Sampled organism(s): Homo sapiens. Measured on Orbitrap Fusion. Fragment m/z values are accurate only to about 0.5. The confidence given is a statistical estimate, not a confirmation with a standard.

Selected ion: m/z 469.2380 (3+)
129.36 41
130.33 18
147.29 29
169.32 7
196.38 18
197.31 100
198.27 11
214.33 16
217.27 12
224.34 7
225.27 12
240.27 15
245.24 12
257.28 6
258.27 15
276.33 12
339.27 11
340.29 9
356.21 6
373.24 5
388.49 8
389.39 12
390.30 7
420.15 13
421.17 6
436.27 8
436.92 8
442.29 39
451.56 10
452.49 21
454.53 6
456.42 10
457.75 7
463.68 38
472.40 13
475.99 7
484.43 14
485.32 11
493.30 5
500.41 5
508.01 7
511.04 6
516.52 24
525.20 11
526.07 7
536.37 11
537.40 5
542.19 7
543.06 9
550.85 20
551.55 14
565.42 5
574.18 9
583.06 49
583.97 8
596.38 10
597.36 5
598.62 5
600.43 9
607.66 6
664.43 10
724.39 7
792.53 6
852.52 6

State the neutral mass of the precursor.
Neutral mass: 1404.692 Da; formula: (m/z − 1.00728) × 3.

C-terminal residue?
K, lysine.

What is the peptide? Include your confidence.
QIDEQQKM(+15.99)LEK
Assignment confidence: confident
Next best: none found

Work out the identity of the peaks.
129.36 -> y1-H2O | 147.29 -> y1 | 214.33 -> a2 | 224.34 -> b2-H2O | 225.27 -> b2-NH3 | 258.27 -> y2-H2O | 276.33 -> y2 | 339.27 -> b3-H2O | 389.39 -> y3 | 463.68 -> prec-H2O 3+ | 536.37 -> y4 | 537.40 -> y4 M+1 | 583.06 -> y9 2+ | 596.38 -> b5-H2O | 597.36 -> b5-H2O M+1 | 664.43 -> y5 | 792.53 -> y6 | 852.52 -> b7-H2O

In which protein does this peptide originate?
Serine/threonine-protein kinase tousled-like 2 (TLK2, Q86UE8), residues 248 to 258.

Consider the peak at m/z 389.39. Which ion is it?
The peak at m/z 389.39 comes from y3, that is, the last 3 residues (LEK), charge 1+.